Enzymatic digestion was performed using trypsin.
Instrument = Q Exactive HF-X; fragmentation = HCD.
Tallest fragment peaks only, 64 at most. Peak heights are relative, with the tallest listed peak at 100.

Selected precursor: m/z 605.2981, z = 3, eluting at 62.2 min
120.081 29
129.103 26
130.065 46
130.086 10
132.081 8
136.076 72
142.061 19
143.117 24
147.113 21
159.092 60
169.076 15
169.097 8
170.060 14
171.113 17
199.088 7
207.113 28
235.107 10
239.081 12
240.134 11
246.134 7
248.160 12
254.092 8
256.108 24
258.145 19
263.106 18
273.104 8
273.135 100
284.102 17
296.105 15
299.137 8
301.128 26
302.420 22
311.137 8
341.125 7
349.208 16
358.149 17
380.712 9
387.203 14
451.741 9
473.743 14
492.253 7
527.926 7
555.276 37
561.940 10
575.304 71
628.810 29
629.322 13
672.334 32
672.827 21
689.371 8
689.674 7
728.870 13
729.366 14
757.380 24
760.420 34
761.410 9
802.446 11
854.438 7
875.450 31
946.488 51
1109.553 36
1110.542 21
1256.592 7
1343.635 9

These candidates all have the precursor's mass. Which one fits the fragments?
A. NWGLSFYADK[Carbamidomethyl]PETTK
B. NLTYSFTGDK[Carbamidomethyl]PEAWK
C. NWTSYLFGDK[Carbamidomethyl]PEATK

A = NWGLSFYADK[Carbamidomethyl]PETTK. For the b and y ions, the match counts are 19 for A, 2 for B and 5 for C.

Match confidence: 0.90
Fragment ions: 147.113 y1, 248.160 y2, 349.208 y3, 575.304 y5, 760.420 y6, 380.712 y6++, 875.450 y7, 946.488 y8, 473.743 y8++, 1109.553 y9, 555.276 y9++, 1256.592 y10, 628.810 y10++, 1343.635 y11, 672.334 y11++, 728.870 y12++, 757.380 y13++, 301.128 b2, 358.149 b3, 129.103 y1-H2O, 130.086 y1-NH3, 284.102 b2-NH3, 341.125 b3-NH3, 273.135 a2, 143.117 int(GL-CO), 171.113 int(GL), 207.113 int(SF-CO), 235.107 int(SF), 240.134 int(GLS-H2O), 258.145 int(GLS), 311.137 int(FY), 120.081 imm. F, 136.076 imm. Y, 159.092 imm. W, 729.366 y12++ isotope